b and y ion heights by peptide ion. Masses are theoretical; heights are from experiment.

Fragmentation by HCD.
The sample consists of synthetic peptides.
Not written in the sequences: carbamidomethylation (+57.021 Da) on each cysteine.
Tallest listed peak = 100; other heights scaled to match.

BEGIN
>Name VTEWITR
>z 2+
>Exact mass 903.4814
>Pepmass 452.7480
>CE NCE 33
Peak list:
	805.420/79 <y(6)>
	704.373/100 <y(5)>
	575.330/83 <y(4)>
	389.251/35 <y(3)>
	330.166/2 <b(3)>
	276.167/23 <y(2)>
	201.123/27 <b(2)>
	175.119/48 <y(1)>
END

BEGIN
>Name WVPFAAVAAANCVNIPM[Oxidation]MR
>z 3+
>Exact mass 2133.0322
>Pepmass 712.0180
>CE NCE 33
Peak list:
	1357.672/8 <b(13)>
	876.443/15 <y(7)>
	842.456/9 <b(8)>
	777.375/47 <y(6)>
	550.248/100 <y(4)>
	453.195/8 <y(3)>
	286.155/20 <b(2)>
	275.627/11 <y(4)^2>
	227.101/7 <y(3)^2>
	175.119/28 <y(1)>
END

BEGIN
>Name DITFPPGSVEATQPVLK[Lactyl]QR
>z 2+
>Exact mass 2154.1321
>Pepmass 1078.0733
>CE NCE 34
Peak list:
	1678.912/31 <y(15)>
	1581.859/27 <y(14)>
	1241.685/28 <y(10)>
	1112.642/23 <y(9)>
	839.960/75 <y(15)^2>
	812.499/67 <y(6)>
	330.166/53 <b(3)>
	229.118/65 <b(2)>
	175.119/100 <y(1)>
END

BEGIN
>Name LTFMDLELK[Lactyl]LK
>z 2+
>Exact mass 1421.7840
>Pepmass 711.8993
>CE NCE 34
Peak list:
	1208.660/25 <y(9)>
	1061.591/47 <y(8)>
	930.551/100 <y(7)>
	815.524/40 <y(6)>
	702.440/15 <y(5)>
	573.397/32 <y(4)>
	460.313/45 <y(3)>
	260.197/19 <y(2)>
	215.139/65 <b(2)>
	147.113/66 <y(1)>
END

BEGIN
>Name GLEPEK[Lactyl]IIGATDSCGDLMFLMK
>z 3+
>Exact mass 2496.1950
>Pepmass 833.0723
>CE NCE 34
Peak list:
	1080.594/10 <b(10)>
	1009.556/9 <b(9)>
	954.479/100 <y(8)>
	952.535/20 <b(8)>
	897.457/21 <y(7)>
	839.451/40 <b(7)>
	782.430/42 <y(6)>
	726.367/31 <b(6)>
	669.346/32 <y(5)>
	538.306/56 <y(4)>
	391.237/40 <y(3)>
	300.155/19 <b(3)>
	278.153/57 <y(2)>
	171.113/66 <b(2)>
	147.113/53 <y(1)>
END

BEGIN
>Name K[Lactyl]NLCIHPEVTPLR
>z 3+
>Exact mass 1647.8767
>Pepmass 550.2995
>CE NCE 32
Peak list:
	1061.610/4 <y(9)>
	948.526/18 <y(8)>
	935.477/1 <b(7)>
	811.467/100 <y(7)>
	714.414/11 <y(6)>
	632.821/1 <b(10)^2>
	588.281/1 <b(4)>
	585.372/15 <y(5)>
	532.763/1 <b(8)^2>
	531.309/7 <y(9)^2>
	486.303/13 <y(4)>
	474.767/18 <y(8)^2>
	428.250/9 <b(3)>
	419.716/1 <b(6)^2>
	406.237/26 <y(7)^2>
	385.256/10 <y(3)>
	315.166/30 <b(2)>
	288.203/6 <y(2)>
	175.119/21 <y(1)>
END